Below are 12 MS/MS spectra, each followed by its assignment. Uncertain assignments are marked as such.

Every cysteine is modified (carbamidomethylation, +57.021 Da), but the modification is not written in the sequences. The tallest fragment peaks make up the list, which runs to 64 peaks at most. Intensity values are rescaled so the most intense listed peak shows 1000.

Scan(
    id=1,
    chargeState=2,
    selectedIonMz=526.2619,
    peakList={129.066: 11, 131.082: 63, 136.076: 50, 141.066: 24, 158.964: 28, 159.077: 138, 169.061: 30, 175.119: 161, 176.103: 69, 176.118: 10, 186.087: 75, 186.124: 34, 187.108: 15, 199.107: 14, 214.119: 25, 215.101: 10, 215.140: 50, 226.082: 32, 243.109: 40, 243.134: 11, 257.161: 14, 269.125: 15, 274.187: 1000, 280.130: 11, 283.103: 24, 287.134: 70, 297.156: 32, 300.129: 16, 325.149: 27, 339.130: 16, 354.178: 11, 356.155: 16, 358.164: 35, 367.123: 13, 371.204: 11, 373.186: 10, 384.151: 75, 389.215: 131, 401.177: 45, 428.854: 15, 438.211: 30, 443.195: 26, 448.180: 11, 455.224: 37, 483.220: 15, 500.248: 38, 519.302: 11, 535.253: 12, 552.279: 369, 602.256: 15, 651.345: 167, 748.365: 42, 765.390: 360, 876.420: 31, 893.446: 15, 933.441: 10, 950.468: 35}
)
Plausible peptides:
#1 TGQNVYDVR: confident
Fragment annotation:
131.082 → a2+
136.076 → imm. Y
141.066 → b2-H2O+
159.077 → b2+
175.119 → y1+
186.087 → internal GQ
186.124 → internal NV-CO
187.108 → internal DV-CO
214.119 → internal NV
215.101 → internal DV
243.109 → internal QN
257.161 → y2-NH3+
269.125 → b3-H2O+
274.187 → y2+
287.134 → b3+
300.129 → internal GQN
371.204 → y3-H2O+
384.151 → b4-NH3+
389.215 → y3+
401.177 → b4+
483.220 → b5-NH3+
500.248 → b5+
535.253 → y4-NH3+
552.279 → y4+
651.345 → y5+
748.365 → y6-NH3+
765.390 → y6+
876.420 → y7-NH3+
893.446 → y7+
933.441 → y8-NH3+
950.468 → y8+

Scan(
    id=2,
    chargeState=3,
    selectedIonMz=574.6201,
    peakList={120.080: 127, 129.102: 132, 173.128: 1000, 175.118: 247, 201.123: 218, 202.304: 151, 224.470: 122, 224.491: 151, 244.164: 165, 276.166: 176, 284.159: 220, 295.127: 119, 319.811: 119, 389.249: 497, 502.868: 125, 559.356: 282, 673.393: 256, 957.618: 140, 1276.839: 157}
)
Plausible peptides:
#1 SLTAVSCSDGANGLITR: probable
Fragment annotation:
173.128 → a2+
175.118 → y1+
201.123 → b2+
276.166 → y2+
284.159 → b3-H2O+
389.249 → y3+
559.356 → y5+
673.393 → y6+

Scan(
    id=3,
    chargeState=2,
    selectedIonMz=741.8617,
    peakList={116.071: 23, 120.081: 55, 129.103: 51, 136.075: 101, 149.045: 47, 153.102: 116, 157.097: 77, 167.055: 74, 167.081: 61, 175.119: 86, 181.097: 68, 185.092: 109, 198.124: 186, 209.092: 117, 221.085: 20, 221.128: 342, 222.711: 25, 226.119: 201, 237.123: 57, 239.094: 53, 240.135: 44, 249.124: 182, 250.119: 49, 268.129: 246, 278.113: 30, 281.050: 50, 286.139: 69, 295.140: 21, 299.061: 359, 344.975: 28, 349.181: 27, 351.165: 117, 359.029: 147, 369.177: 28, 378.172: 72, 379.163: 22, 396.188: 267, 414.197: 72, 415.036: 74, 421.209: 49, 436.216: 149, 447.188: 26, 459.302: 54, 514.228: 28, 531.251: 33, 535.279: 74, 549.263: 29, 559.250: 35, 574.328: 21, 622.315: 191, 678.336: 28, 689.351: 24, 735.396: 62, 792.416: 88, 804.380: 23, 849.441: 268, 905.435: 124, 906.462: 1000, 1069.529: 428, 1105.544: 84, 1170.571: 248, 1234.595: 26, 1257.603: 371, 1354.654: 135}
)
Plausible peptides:
#1 TFESITDDDGRVK: probable
Fragment annotation:
120.081 → imm. F
129.103 → y1-H2O+
221.128 → a2+
249.124 → b2+
378.172 → b3+
447.188 → b4-H2O+
459.302 → y4+
574.328 → y5+
689.351 → y6+
804.380 → y7+
905.435 → y8+
1105.544 → y10+
1234.595 → y11+

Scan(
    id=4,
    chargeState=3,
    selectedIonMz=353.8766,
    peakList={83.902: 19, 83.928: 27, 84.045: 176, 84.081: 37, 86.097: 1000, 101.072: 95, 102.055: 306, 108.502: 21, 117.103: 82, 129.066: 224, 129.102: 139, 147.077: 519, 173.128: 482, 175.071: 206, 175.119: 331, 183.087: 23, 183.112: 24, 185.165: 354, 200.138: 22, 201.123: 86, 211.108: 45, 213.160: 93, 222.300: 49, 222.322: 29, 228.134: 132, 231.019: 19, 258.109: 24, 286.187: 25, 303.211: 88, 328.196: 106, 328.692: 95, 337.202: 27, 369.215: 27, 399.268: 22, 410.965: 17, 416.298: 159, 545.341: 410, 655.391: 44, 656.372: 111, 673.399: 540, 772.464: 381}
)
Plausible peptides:
#1 SSIVQELKR: confident
Fragment annotation:
84.045 → imm. E-H2O
84.081 → imm. K-NH3
86.097 → imm. L/I
101.072 → imm. Q
102.055 → imm. E
147.077 → a2+
173.128 → internal SI-CO
175.071 → b2+
175.119 → y1+
183.112 → internal SI-H2O
185.165 → internal IV-CO
200.138 → y3-NH3++
201.123 → internal SI
213.160 → internal IV
228.134 → internal VQ
258.109 → internal QE
286.187 → y2-NH3+
303.211 → y2+
328.196 → y5-H2O++
328.692 → y5-NH3++
337.202 → y5++
369.215 → b4-H2O+
399.268 → y3-NH3+
416.298 → y3+
545.341 → y4+
655.391 → y5-H2O+
656.372 → y5-NH3+
673.399 → y5+
772.464 → y6+

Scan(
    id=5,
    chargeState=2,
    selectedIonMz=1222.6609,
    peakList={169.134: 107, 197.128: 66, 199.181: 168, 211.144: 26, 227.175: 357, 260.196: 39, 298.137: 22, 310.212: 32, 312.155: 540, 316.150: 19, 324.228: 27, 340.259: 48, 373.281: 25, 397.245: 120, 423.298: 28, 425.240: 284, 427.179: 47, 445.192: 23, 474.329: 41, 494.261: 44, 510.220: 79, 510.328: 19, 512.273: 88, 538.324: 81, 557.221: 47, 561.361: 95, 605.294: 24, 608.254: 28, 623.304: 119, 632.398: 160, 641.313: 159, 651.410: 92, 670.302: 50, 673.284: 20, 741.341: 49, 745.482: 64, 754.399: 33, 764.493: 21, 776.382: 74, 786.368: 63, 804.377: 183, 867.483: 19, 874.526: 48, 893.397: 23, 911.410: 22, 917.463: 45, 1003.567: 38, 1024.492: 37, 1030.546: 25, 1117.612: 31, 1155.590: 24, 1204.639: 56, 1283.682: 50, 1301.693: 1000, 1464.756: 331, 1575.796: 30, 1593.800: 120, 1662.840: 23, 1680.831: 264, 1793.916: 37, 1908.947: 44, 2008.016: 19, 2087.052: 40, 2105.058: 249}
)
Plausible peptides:
#1 ILIPVDLSEYPSNEEIASTLLK: confident
Fragment annotation:
169.134 → internal PV-CO
197.128 → internal PV
199.181 → a2+
211.144 → internal IP
227.175 → b2+
260.196 → y2+
298.137 → internal DLS-H2O
310.212 → internal IPV
312.155 → internal PVD
316.150 → internal DLS
324.228 → internal LIP
340.259 → b3+
373.281 → y3+
423.298 → internal LIPV
425.240 → internal IPVD
445.192 → internal DLSE
474.329 → y4+
512.273 → internal PVDLS
557.221 → internal PSNEE
561.361 → y5+
632.398 → y6+
641.313 → internal PVDLSE
651.410 → b6+
670.302 → internal PSNEEI
745.482 → y7+
764.493 → b7+
874.526 → y8+
1003.567 → y9+
1117.612 → y10+
1204.639 → y11+
1283.682 → y12-H2O+
1301.693 → y12+
1464.756 → y13+
1575.796 → y14-H2O+
1593.800 → y14+
1680.831 → y15+
1793.916 → y16+
1908.947 → y17+
2008.016 → y18+
2087.052 → y19-H2O+
2105.058 → y19+

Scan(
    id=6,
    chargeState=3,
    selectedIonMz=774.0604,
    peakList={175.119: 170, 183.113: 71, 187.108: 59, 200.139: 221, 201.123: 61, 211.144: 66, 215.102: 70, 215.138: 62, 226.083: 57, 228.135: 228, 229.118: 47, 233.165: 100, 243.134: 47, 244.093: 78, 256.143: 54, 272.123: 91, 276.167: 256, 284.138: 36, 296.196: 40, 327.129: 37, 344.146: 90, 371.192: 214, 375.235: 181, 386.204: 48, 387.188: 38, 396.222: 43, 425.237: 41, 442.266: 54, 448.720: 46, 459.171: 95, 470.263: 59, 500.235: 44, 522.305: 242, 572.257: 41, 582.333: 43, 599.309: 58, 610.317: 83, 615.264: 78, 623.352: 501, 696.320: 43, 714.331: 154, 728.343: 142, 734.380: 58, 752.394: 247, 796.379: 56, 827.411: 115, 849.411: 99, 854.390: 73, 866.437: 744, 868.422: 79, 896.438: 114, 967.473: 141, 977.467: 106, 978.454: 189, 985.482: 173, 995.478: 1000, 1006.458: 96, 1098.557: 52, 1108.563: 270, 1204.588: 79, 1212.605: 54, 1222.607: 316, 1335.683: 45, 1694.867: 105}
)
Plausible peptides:
#1 VGVDVEDISAINIENETFVTR: confident
Fragment annotation:
175.119 → y1+
183.113 → internal IS-H2O
187.108 → internal VD-CO
200.139 → internal IN-CO
201.123 → internal IS
215.102 → internal VD
215.138 → internal IE-CO
226.083 → internal EN-H2O
228.135 → internal IN
229.118 → internal VE
243.134 → internal IE
244.093 → internal EN
272.123 → internal GVD
276.167 → y2+
344.146 → internal DVE
371.192 → b4+
375.235 → y3+
386.204 → internal SAIN
387.188 → internal DISA
442.266 → a5+
459.171 → internal DVED
470.263 → b5+
522.305 → y4+
599.309 → b6+
623.352 → y5+
696.320 → b7-H2O+
714.331 → b7+
734.380 → y6-H2O+
752.394 → y6+
827.411 → b8+
849.411 → y7-NH3+
866.437 → y7+
896.438 → b9-H2O+
967.473 → b10-H2O+
977.467 → y8-H2O+
978.454 → y8-NH3+
985.482 → b10+
995.478 → y8+
1108.563 → y9+
1204.588 → y10-H2O+
1212.605 → b12+
1222.607 → y10+
1335.683 → y11+

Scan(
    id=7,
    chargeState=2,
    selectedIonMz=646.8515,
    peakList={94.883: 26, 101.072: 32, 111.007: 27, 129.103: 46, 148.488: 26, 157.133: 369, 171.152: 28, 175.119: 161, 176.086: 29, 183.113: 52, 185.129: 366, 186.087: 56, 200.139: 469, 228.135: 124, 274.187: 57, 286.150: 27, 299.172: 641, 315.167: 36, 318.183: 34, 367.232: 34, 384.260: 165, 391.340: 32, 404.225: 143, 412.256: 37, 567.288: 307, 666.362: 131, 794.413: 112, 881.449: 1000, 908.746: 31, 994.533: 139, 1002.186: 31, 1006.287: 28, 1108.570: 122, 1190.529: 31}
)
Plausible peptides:
#1 LANISQVYTQR: confident
Fragment annotation:
101.072 → imm. Q
157.133 → a2+
175.119 → y1+
185.129 → b2+
186.087 → internal AN
200.139 → internal NI-CO
228.135 → internal NI
286.150 → y2-NH3+
299.172 → b3+
315.167 → internal NIS
384.260 → a4+
404.225 → y3+
412.256 → b4+
567.288 → y4+
666.362 → y5+
794.413 → y6+
881.449 → y7+
994.533 → y8+
1108.570 → y9+

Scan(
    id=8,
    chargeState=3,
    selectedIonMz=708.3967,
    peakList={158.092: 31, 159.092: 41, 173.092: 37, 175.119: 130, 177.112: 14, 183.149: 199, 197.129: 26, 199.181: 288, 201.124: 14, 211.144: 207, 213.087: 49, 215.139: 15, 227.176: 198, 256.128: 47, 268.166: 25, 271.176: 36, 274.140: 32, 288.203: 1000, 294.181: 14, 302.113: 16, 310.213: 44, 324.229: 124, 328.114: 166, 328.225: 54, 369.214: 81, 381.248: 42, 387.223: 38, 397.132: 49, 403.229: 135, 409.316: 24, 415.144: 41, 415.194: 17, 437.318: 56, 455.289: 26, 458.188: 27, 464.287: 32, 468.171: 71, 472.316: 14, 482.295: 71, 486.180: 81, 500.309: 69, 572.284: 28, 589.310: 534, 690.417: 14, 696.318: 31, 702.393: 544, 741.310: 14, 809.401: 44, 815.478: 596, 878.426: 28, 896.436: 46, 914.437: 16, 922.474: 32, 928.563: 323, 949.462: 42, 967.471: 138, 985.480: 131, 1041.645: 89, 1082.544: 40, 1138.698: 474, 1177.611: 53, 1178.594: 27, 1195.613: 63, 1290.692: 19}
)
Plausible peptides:
#1 LLTATPDDSAPLILLWDLR: confident
Fragment annotation:
158.092 → y1-NH3+
159.092 → imm. W
173.092 → internal TA
175.119 → y1+
183.149 → internal PL-CO
197.129 → internal LT-H2O
199.181 → a2+
211.144 → internal PL
213.087 → internal PD
215.139 → internal LT
227.176 → b2+
256.128 → internal SAP
271.176 → y2-NH3+
274.140 → internal TAT
288.203 → y2+
302.113 → internal WD
310.213 → b3-H2O+
324.229 → internal PLI
328.114 → internal PDD
328.225 → b3+
369.214 → internal SAPL
381.248 → b4-H2O+
387.223 → internal LTAT
403.229 → y3+
415.144 → internal PDDS
472.316 → a5+
482.295 → b5-H2O+
486.180 → internal PDDSA
500.309 → b5+
572.284 → y4-NH3+
589.310 → y4+
702.393 → y5+
809.401 → b8-H2O+
815.478 → y6+
896.436 → b9-H2O+
928.563 → y7+
967.471 → b10-H2O+
985.480 → b10+
1041.645 → y8+
1082.544 → b11+
1138.698 → y9+
1177.611 → b12-H2O+
1195.613 → b12+
1290.692 → b13-H2O+

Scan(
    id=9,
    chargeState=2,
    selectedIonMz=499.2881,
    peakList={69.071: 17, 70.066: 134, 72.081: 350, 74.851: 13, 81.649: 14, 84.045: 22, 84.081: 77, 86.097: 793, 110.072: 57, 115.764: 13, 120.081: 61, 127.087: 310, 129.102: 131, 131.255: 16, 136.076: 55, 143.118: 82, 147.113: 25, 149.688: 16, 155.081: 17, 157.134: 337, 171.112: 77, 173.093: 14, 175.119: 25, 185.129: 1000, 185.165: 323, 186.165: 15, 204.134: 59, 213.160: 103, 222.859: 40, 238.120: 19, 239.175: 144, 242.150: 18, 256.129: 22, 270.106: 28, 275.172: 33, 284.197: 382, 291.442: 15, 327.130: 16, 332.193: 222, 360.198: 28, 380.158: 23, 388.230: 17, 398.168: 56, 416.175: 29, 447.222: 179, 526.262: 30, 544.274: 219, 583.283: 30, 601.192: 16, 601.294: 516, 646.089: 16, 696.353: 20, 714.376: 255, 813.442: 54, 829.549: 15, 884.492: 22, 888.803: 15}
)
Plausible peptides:
#1 AIVDDVIPR: possible
Fragment annotation:
70.066 → imm. P
72.081 → imm. V
86.097 → imm. L/I
157.134 → a2+
175.119 → y1+
185.129 → b2+
185.165 → internal IV-CO
213.160 → internal IV
284.197 → b3+
714.376 → y6+
813.442 → y7+

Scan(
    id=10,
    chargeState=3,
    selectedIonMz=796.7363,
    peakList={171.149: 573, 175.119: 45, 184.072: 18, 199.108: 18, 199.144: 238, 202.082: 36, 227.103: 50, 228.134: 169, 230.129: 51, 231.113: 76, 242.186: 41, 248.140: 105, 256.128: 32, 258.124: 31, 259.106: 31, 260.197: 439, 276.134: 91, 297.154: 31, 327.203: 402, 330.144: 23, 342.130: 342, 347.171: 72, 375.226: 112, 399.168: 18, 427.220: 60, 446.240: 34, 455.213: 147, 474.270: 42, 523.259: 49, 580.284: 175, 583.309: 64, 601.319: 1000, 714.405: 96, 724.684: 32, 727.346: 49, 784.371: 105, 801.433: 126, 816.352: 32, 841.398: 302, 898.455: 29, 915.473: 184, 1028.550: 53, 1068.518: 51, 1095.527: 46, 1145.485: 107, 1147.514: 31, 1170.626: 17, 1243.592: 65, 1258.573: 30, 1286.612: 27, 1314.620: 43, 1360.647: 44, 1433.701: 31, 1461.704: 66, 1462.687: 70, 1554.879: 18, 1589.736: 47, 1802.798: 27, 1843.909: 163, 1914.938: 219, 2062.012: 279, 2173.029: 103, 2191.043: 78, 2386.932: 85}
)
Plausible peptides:
#1 VVQFASAEDRDAALNSLPEDLK: confident
Fragment annotation:
171.149 → a2+
184.072 → internal NS-H2O
199.108 → internal PE-CO
199.144 → b2+
202.082 → internal NS
227.103 → internal PE
228.134 → internal VQ
242.186 → y2-H2O+
248.140 → internal QF-CO
260.197 → y2+
276.134 → internal QF
327.203 → b3+
342.130 → internal PED
347.171 → internal QFA
375.226 → y3+
427.220 → internal SLPE
446.240 → internal VQFA
455.213 → internal LPED
474.270 → b4+
583.309 → y5-H2O+
601.319 → y5+
714.405 → y6+
801.433 → y7+
898.455 → y8-NH3+
915.473 → y8+
1028.550 → y9+
1095.527 → y20++
1170.626 → y11+
1360.647 → b13+
1843.909 → y17+
1914.938 → y18+
2062.012 → y19+
2173.029 → y20-NH3+

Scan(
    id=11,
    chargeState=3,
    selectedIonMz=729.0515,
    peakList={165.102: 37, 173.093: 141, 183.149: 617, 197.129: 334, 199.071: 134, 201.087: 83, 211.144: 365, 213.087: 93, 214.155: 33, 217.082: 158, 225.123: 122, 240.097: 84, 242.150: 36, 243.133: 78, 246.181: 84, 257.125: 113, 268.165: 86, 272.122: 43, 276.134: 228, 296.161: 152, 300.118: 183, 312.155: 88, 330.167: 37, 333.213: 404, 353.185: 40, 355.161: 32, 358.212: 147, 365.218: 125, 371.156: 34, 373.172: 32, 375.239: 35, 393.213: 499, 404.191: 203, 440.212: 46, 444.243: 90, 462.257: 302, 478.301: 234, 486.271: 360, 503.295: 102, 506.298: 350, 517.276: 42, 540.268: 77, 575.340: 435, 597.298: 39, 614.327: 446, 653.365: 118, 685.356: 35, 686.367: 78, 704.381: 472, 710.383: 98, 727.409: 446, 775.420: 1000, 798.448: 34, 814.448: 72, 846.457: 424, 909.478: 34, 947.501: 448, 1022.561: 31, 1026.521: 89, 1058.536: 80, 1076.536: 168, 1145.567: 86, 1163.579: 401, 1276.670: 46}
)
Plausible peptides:
#1 [Gln->pyro-Glu]-QIAPLFQQLSETAAEIESVK: confident
Fragment annotation:
173.093 → internal TA
183.149 → internal PL-CO
197.129 → a2+
199.071 → internal SE-H2O
201.087 → internal AE
211.144 → internal PL
214.155 → internal QL-CO
217.082 → internal SE
225.123 → b2+
242.150 → internal QL
243.133 → internal EI
246.181 → y2+
257.125 → internal QQ
268.165 → a3+
272.122 → internal AAE
276.134 → internal FQ
296.161 → b3+
312.155 → internal LSE-H2O
330.167 → internal LSE
333.213 → y3+
358.212 → internal PLF
365.218 → a4+
373.172 → internal ETAA
393.213 → b4+
404.191 → internal FQQ
444.243 → y4-H2O+
462.257 → y4+
478.301 → a5+
486.271 → internal PLFQ
506.298 → b5+
517.276 → internal LFQQ
575.340 → y5+
614.327 → internal PLFQQ
653.365 → b6+
686.367 → y6-H2O+
704.381 → y6+
727.409 → internal PLFQQL
775.420 → y7+
846.457 → y8+
909.478 → b8+
947.501 → y9+
1022.561 → b9+
1058.536 → y10-H2O+
1145.567 → y11-H2O+
1163.579 → y11+
1276.670 → y12+

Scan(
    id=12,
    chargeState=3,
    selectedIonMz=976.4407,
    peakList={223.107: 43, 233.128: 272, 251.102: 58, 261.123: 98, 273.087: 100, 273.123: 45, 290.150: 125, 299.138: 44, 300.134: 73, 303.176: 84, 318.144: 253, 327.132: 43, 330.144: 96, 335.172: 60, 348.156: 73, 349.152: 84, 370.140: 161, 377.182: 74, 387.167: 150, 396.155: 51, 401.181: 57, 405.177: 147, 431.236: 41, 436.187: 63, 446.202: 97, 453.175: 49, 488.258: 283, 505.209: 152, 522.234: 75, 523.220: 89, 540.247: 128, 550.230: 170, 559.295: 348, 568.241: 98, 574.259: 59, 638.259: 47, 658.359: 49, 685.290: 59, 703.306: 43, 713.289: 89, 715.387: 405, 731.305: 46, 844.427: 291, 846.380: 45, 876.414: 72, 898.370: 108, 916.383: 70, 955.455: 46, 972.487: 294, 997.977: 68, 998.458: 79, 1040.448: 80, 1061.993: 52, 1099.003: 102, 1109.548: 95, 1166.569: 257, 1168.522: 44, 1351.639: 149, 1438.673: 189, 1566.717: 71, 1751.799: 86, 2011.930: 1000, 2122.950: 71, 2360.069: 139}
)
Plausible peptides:
#1 GPYSYYGQPYGQQSGQGHQEGVAGQQR: confident
Fragment annotation:
223.107 → internal YS-CO
233.128 → internal PY-CO
251.102 → internal YS
261.123 → internal PY
290.150 → a3+
299.138 → internal YY-CO
300.134 → b3-H2O+
303.176 → y2+
318.144 → b3+
327.132 → internal YY
330.144 → internal PYS-H2O
348.156 → internal PYS
349.152 → internal YGQ
377.182 → a4+
387.167 → b4-H2O+
405.177 → b4+
431.236 → y3+
446.202 → internal YGQP
488.258 → y4+
540.247 → a5+
550.230 → b5-H2O+
559.295 → y5+
568.241 → b5+
574.259 → internal PYGQQ
658.359 → y6+
703.306 → a6+
713.289 → b6-H2O+
715.387 → y7+
731.305 → b6+
844.427 → y8+
876.414 → y17++
898.370 → b8-H2O+
916.383 → b8+
955.455 → y9-NH3+
972.487 → y9+
1061.993 → y20-NH3++
1099.003 → y21++
1109.548 → y10+
1166.569 → y11+
1351.639 → y13+
1438.673 → y14+
1566.717 → y15+
1751.799 → y17+
2011.930 → y19+
2122.950 → y20-NH3+
2360.069 → y22+

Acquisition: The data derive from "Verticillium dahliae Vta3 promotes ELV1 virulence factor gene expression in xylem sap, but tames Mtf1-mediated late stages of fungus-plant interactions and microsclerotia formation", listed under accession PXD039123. The sample was sourced from Verticillium dahliae JR2. The digesting enzyme was trypsin. Instrument = Q Exactive HF. The software merged each recognised isotope cluster into one peak at charge 1.